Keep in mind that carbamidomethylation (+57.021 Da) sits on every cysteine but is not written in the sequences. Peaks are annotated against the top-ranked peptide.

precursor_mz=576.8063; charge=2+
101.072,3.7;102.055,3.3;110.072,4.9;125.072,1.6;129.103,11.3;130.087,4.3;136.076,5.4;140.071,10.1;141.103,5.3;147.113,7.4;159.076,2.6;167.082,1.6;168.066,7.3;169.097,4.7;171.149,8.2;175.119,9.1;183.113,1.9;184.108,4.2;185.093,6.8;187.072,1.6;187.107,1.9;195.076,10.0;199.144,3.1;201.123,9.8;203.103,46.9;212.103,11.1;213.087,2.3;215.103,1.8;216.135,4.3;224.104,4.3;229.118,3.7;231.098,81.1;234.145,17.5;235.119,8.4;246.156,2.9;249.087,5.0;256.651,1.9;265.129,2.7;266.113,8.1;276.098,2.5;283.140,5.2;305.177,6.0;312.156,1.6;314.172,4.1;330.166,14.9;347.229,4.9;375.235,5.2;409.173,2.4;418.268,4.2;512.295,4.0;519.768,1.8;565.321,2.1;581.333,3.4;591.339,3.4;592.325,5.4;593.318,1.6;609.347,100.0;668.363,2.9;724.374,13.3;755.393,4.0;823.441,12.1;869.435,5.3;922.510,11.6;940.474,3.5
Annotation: 609.347 (y5+), 231.098 (b2+), 203.103 (a2+), 330.166 (b3+), 724.374 (y6+), 823.441 (y7+), 922.510 (y8+), 201.123 (internal-TV), 175.119 (y1+), 235.119 (internal-PH), 171.149 (internal-VV-CO), 305.177 (y5++), 592.325 (y5-NH3+), 375.235 (y3+), 110.072 (Imm-H), 314.172 (internal-VVD), 512.295 (y4+), 229.118 (internal-EV), 591.339 (y5-H2O+), 102.055 (Imm-E), 199.144 (internal-VV), 213.087 (b2-H2O+), 183.113 (internal-TV-H2O), 187.107 (internal-VD-CO), 215.103 (internal-VD), 312.156 (b3-H2O+)
Best hit: TEVVDPHTVR
Chance of being right: 99%
Formula: C49H81N15O17
Error: +4.0 ppm
Matched intensity: 66%
Bond coverage: 7 of 9
From protein: Glutathione-binding protein GsiB (gsiB, A0ABR4RKG1)
Measured neutral mass: 1151.598 Da
Stretches of unproven order: T1-E2, T8-V9
Likely interfering peptide: NPANSSYAISK (2+, m/z 576.29): 147.113 (y1+), 212.103 (b2+), 234.145 (y2+), 283.140 (b3+), 347.229 (y3+), 418.268 (y4+), 581.333 (y5+), 668.363 (y6+), 755.393 (y7+), 869.435 (y8+), 940.474 (y9+)

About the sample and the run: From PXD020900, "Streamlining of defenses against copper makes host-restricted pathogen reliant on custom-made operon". Sample organism: Bordetella bronchiseptica. Proteolysis was carried out with trypsin. The data come from Q Exactive.